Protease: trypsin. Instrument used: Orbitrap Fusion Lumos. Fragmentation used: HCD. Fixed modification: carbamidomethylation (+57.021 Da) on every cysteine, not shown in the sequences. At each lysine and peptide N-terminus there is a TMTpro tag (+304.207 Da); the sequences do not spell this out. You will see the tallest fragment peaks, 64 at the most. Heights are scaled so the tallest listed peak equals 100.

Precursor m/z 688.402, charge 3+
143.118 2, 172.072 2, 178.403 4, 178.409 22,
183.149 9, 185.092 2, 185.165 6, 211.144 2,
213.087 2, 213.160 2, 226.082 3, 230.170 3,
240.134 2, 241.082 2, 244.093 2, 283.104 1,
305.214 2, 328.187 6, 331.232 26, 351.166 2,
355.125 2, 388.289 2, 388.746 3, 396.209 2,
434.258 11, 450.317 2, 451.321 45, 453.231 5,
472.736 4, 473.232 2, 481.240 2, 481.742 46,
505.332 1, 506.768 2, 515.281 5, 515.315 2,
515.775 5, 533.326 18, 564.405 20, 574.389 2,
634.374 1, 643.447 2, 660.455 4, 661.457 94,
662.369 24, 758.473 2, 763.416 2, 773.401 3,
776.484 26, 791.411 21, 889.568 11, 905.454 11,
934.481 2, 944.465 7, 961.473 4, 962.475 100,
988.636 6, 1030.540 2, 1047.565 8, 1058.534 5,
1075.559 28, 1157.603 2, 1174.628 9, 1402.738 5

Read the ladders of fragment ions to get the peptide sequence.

For the precursor at m/z 688.402 in charge state 3+, the neutral mass is 2062.184 Da.

y-ion series, C-terminus onward, starting at 19.018 (water plus a proton):
y1 451.321: +432.303 = K(+304.21)
y2 564.405: +113.084 = L/I
y3 661.457: +97.052 = P
y4 776.484: +115.027 = D
y5 889.568: +113.084 = L/I
y6 988.636: +99.068 = V
Going from the last y ion to the whole peptide (MH+): 1074.56 = a stretch of undetermined residues

b series, read from the N-terminus, starting from a proton (1.007):
b1 434.258: +433.251 = E with the terminal +304.21
b2 533.326: +99.068 = V
b3 662.369: +129.043 = E
b4 791.411: +129.042 = E
b5 905.454: +114.043 = N
b6 962.475: +57.021 = G
b7 1075.559: +113.084 = L/I
b8 1174.628: +99.069 = V
b10 1402.738: +228.110 = a gap, perhaps D + L/I, or E + V, or M + P
Subtract the last b ion from the whole peptide (MH+, less water): 642.44 = a stretch of undetermined residues

The peptide in the match is EVEENGIVLDPLK, at 2062.181 Da by calculation. The mass differences alone cannot distinguish L from I.

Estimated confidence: 0.99
Annotation: 172.072 internal NG | 183.149 internal PL-CO | 185.092 internal DP-CO | 185.165 internal IV-CO | 211.144 internal PL | 213.087 internal DP | 213.160 internal IV | 226.082 internal EN-H2O | 244.093 internal EN | 305.214 tag ion | 328.187 internal VLD | 331.232 y3++ | 388.746 y4++ | 434.258 b1+ | 451.321 y1+ | 505.332 a2+ | 515.315 b2-H2O+ | 533.326 b2+ | 564.405 y2+ | 634.374 a3+ | 643.447 y3-H2O+ | 661.457 y3+ | 662.369 b3+ | 758.473 y4-H2O+ | 763.416 a4+ | 773.401 b4-H2O+ | 776.484 y4+ | 791.411 b4+ | 889.568 y5+ | 905.454 b5+ | 934.481 a6+ | 944.465 b6-H2O+ | 962.475 b6+ | 988.636 y6+ | 1047.565 a7+ | 1058.534 b7-NH3+ | 1075.559 b7+ | 1157.603 b8-NH3+ | 1174.628 b8+ | 1402.738 b10+